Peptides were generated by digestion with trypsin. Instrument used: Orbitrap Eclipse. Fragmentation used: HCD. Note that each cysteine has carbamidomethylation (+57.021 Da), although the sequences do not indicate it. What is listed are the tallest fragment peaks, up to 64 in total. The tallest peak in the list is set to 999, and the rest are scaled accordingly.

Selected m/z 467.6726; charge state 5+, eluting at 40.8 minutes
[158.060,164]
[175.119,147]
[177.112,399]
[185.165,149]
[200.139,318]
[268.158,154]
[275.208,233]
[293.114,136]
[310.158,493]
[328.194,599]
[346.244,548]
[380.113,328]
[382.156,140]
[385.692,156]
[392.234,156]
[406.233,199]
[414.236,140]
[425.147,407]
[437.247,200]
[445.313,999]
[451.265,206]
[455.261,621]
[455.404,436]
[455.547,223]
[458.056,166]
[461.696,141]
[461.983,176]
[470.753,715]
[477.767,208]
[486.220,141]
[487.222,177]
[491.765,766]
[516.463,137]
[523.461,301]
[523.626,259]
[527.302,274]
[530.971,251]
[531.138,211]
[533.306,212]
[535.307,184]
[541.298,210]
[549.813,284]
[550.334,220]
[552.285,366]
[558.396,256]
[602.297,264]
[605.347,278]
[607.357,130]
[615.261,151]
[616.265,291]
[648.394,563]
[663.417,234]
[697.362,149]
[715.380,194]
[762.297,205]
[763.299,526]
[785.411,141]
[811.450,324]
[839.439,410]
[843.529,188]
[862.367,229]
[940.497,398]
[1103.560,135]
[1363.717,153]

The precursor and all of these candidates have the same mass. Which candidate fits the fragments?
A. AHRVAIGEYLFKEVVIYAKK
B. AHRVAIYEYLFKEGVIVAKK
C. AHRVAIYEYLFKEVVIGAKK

AHRVAIYEYLFKEGVIVAKK, choice B. Ion matches (b and y): 5 for A, 16 for B and 13 for C.

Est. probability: 0.99
Assignments:
ion	m/z
b5(2+)	268.158
y2	275.208
y3	346.244
b7(2+)	406.233
internal KEGV	414.236
y4	445.313
b8(2+)	470.753
b5	535.307
b9(2+)	552.285
y5	558.396
b6	648.394
b7	811.450
b14(2+)	839.439
y8	843.529
b8	940.497
b9	1103.560
b11	1363.717